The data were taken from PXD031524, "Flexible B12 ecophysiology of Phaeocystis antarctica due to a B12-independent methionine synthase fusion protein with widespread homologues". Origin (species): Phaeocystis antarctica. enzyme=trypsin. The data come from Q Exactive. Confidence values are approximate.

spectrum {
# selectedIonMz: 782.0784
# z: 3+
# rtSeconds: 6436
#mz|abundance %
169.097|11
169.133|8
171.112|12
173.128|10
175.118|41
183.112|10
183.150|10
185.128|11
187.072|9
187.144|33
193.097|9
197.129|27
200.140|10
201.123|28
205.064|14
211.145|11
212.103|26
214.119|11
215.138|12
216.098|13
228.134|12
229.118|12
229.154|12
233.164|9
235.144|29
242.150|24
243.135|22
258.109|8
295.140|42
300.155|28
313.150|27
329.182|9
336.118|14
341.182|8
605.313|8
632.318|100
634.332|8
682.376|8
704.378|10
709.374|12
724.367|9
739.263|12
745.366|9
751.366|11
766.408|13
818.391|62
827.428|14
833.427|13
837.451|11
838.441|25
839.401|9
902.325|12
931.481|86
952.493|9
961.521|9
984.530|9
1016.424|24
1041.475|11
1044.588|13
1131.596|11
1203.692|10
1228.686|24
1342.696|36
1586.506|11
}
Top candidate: QIDLGTNIFPNTVLWPASAMR
Confidence in the match: strong
Modifications: none
Chemical formula: C106H166N28O30S
Monoisotopic mass: 2343.2045 Da
Precursor mass error: +3.8 ppm
Matched intensity: 39%
Cleavages seen: 7 of 20
Neutral mass: 2343.213 Da
Residues the ladder does not order: Q1-I2, D3-F9, P10-N11, T12-V13, P16-M20
Peak labels: 175.118: y1; 632.318: y6; 818.391: y7; 931.481: y8; 1131.596: y10; 1342.696: y12; 242.150: b2; 724.367: b7-H2O; 837.451: b8-H2O; 329.182: a3; 295.140: int(PNT-H2O); 313.150: int(PNT)